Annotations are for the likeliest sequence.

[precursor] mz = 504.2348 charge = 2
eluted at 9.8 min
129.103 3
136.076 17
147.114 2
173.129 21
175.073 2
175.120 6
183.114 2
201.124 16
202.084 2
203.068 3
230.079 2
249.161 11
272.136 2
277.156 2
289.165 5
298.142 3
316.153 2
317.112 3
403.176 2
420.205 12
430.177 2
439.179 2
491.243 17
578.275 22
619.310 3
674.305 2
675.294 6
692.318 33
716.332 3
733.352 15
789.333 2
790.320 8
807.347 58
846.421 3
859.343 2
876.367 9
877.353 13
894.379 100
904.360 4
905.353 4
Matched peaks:
y1 +R: 175.120
y2 +N: 289.165
y3 +M: 420.205
y4 +A: 491.243
y5 +S: 578.275
y6 +N: 692.318
y7 +D: 807.347
y8 +S: 894.379
b2 +IS: 201.124
b3 +D: 316.153
y2-NH3: 272.136
y3-NH3: 403.176
y6-H2O: 674.305
y6-NH3: 675.294
y7-H2O: 789.333
y7-NH3: 790.320
y8-H2O: 876.367
y8-NH3: 877.353
y8-NH3++: 439.179
b2-H2O: 183.114
b3-H2O: 298.142
a2: 173.129
internal SD-CO: 175.073
internal NS: 202.084
internal SD: 203.068
internal DN: 230.079
internal SDN: 317.112
Top hit: ISDNSAMNR [0.99]
Mass error: +4.8 ppm | Share of listed intensity explained: 83% | Order taken from the database: none

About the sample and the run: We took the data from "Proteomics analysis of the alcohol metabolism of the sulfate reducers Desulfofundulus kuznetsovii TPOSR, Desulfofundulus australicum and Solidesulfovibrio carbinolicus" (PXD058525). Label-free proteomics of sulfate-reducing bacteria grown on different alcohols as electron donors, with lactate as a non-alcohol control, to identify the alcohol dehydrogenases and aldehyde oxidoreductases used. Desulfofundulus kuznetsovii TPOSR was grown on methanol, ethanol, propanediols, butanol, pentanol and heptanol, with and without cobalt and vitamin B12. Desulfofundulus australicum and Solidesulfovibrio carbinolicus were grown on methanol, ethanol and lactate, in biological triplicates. Sample conditions: material: cells; genotype: wild type; treatment: electron donor: methanol; dose: 20 mM; medium: sulfate basal medium with cobalt and vitamin B12; time: mid-exponential phase. Digestion protease: trypsin. For these measurements the instrument was Orbitrap Exploris 480 and fragmentation was done by HCD.